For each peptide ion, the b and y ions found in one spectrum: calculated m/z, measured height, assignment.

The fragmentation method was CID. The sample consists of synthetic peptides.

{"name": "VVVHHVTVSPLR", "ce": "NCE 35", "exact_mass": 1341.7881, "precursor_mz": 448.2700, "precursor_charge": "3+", "mz": [175.1190,193.1315,199.1441,218.1394,286.1818,286.6688,288.2030,298.2125,336.2030,385.2558,386.2398,386.7269,435.2714,436.2610,454.7693,472.2878,479.7771,523.2987,528.3035,571.3562,572.8329,584.8455,622.3671,671.3987,672.4039,771.4723,772.4464,871.5148,908.5312,958.5469], "height": [3,2,13,1,1,1,4,3,10,8,5,15,3,20,6,14,6,14,1,12,100,2,16,3,12,3,3,1,5,1], "label": ["y1","y3++","b2","b4++","y5++","b5++","y2","b3","b6++","y3","y7++","b7++","b4","b8++","y8++","y4","b9++","y9++","b10++","y5","y10++","b11++","y11++","b6","y6","y7","b7","b8","y8","b9"]}

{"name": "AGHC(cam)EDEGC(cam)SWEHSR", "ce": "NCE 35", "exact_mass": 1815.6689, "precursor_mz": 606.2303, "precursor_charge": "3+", "mz": [175.1190,200.1086,262.1510,266.1248,278.1026,335.6161,357.6695,399.2099,400.1374,401.1855,426.1554,481.2009,508.6635,509.7116,528.2525,552.1795,555.1980,574.2329,631.7464,645.2191,670.2250,696.2677,709.7404,714.3318,776.2830,778.2699,799.2675,801.3638,821.7859,844.8124,856.2890,873.3232,961.3945,1016.3196,1018.4160,1103.3517,1147.4585,1262.4855,1289.4310,1418.4736], "height": [2,4,13,11,1,2,8,26,6,16,5,10,6,26,49,12,10,60,11,3,24,24,4,29,100,10,18,30,4,6,10,3,4,8,4,4,2,1,2,3], "label": ["y1","y3++","y2","b3","b5++","b6++","y5++","y3","b7++","y6++","b4","y7++","b9++","y8++","y4","b10++","b5","y9++","y10++","b11++","b6","y11++","b12++","y5","y12++","b13++","b7","y6","b14++","y13++","b8","y14++","y7","b9","y8","b10","y9","y10","b11","b12"]}

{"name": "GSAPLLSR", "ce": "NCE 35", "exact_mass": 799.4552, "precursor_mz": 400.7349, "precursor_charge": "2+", "mz": [145.0608,175.1190,216.0979,244.6632,262.1510,293.1896,313.1506,328.7081,372.2242,375.2350,426.2347,488.3191,539.3188,585.3719,626.3508,656.4090], "height": [2,2,6,1,9,100,2,44,1,5,3,2,7,70,2,9], "label": ["b2","y1","b3","y4++","y2","y5++","b4","y6++","y7++","y3","b5","y4","b6","y5","b7","y6"]}

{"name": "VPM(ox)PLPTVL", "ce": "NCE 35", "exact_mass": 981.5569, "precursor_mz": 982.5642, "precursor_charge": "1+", "mz": [332.2180,344.1638,429.2708,441.2166,542.3548,554.3007,639.4076,651.3535,752.4011,786.4430,851.4695,883.4957], "height": [1,2,33,2,4,66,65,3,17,24,100,16], "label": ["y3","b3","y4","b4","y5","b5","y6","b6","b7","y7","b8","y8"]}